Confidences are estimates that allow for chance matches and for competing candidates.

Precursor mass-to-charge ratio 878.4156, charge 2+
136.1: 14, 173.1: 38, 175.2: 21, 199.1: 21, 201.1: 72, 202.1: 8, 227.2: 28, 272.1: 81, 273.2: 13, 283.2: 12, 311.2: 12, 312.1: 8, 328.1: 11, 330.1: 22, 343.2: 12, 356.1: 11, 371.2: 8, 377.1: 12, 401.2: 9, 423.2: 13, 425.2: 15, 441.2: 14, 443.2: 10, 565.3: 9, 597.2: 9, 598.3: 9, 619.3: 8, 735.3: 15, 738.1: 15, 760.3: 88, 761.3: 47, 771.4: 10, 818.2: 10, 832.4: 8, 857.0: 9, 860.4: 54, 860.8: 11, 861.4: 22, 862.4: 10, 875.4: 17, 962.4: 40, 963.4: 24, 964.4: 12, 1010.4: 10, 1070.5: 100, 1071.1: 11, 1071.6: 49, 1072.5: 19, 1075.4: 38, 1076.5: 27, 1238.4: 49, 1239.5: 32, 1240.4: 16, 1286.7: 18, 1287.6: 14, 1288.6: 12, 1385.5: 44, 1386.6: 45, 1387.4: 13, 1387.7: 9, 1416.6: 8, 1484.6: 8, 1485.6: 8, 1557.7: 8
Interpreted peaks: 136.1 Imm-Y; 173.1 a2; 175.2 y1; 201.1 b2; 272.1 b3; 343.2 a4; 371.2 b4; 377.1 y3; 597.2 y5; 760.3 y6; 761.3 y6 isotope; 875.4 y7; 962.4 y8; 963.4 y8 isotope; 1075.4 y9; 1076.5 y9 isotope; 1238.4 y10; 1239.5 y10 isotope; 1385.5 y11; 1386.6 y11 isotope; 1484.6 y12; 1485.6 y12 isotope
Plausible peptides:
  TVAVFYISDYGYSDR 99%
Modifications: none; Formula: C81H114N18O26; Bonds covered: 11 of 14; Protein: Flavin reductase-like, FMN-binding (Tery_0302, Q119P3); Neutral mass: 1754.817 Da; Order not fixed by the main ion series: T1-V2, G11-Y12, S13-D14

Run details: This sample is of Trichodesmium erythraeum IMS101 origin. Conditions of this sample: strain: IMS101. The digest was prepared with trypsin. Data acquired on Orbitrap Fusion. Fragment m/z values are accurate only to about 0.5.